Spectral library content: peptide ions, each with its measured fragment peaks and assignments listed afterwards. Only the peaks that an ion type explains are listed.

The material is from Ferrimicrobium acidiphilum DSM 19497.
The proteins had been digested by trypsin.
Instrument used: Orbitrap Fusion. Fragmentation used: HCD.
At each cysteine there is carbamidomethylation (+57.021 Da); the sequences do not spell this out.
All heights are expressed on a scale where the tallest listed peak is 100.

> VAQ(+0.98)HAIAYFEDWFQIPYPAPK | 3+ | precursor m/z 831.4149
1. (672.375,100) y_6
2. (1246.574,51) b_11
3. (913.511,38) y_8
4. (785.459,32) y_7
5. (159.092,29) W immonium
6. (244.166,24) y_2
7. (412.256,23) y_4
8. (1060.584,23) y_9
9. (855.439,20) b_8
10. (1432.659,18) b_12
11. (692.374,15) b_7
12. (716.834,15) b_12²⁺
13. (1002.517,13) b_9
14. (1131.553,13) b_10
15. (508.259,9) b_5
16. (429.215,8) internal PYPA
Match confidence: 0.90